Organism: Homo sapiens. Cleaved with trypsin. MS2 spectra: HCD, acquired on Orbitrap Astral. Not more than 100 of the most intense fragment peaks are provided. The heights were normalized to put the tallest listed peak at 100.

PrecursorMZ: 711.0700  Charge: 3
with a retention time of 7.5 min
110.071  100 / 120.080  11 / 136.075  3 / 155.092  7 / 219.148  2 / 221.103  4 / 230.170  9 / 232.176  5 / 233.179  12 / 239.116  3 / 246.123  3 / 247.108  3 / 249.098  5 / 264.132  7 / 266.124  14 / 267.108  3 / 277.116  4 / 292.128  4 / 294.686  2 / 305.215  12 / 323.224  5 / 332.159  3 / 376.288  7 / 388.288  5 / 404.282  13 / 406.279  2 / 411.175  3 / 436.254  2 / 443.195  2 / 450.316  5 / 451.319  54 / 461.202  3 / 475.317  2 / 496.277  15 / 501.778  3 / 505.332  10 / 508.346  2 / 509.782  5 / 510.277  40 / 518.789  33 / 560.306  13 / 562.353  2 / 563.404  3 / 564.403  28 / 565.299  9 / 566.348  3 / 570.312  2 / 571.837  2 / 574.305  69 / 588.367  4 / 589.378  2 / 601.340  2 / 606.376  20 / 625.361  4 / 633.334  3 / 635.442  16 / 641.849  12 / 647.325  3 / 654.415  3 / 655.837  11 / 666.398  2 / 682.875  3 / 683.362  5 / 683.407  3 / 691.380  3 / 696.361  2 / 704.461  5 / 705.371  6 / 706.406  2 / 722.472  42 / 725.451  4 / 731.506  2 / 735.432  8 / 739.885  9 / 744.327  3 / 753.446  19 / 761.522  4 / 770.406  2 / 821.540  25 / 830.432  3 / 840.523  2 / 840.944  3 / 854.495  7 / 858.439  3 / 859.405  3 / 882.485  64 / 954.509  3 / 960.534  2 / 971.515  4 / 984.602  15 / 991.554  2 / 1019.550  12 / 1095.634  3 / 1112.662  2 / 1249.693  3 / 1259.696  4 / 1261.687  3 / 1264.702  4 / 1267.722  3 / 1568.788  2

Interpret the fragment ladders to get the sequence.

With a charge of 3+, the precursor at m/z 711.0700 amounts to 2130.188 Da as a neutral molecule.

Series: y; read from: C-terminus; start: water plus a proton (19.018):
y1 451.319: +432.301 = K(+304.21)
y2 564.403: +113.084 = L/I
y3 635.442: +71.039 = A
y4 722.472: +87.030 = S
y5 821.540: +99.068 = V
y6 984.602: +163.062 = Y
y7 1112.662: +128.060 = Q
The gap from the last y ion to the whole peptide (MH+) is 1018.53, which corresponds to a gap (residues unknown)

The b-ion series, read from the N-terminus, with a start of 1.007 (one proton):
b1 404.282: +403.275 = V with the terminal +304.21
b2 505.332: +101.050 = T
b3 606.376: +101.044 = T
b4 753.446: +147.070 = F
b5 882.485: +129.039 = E
b6 1019.550: +137.065 = H

For the matched peptide, [+304.2071]-VTTFEHQYVSAIK[+304.2071], the calculated mass is 2130.197 Da. The mass differences alone cannot distinguish L from I.

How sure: secure, 99%
Annotation: 110.071 H immonium, 574.305 b7++, 882.485 b5, 451.319 y1, 722.472 y4, 510.277 b6++, 564.403 y2, 821.540 y5, 606.376 b3, 753.446 b4, 635.442 y3, 984.602 y6, 266.124 int. HQ, 404.282 b1, 1019.550 b6, 305.215 cleaved tag, 655.837 b8++, 120.080 F immonium, 505.332 b2, 739.885 b10-H2O++, 565.299 b7-H2O++, 735.432 b4-H2O, 264.132 int. QY-CO, 376.288 a1, 854.495 a5, 705.371 b9++, 704.461 y4-H2O, 249.098 int. EH-H2O, 292.128 int. QY, 625.361 y8++, 725.451 a4, 277.116 int. FE, 588.367 b3-H2O, 647.325 b8-NH3++, 1095.634 y7-NH3, 840.944 b12++, 267.108 int. EH, 136.075 Y immonium, 991.554 a6, 696.361 b9-H2O++, 1112.662 y7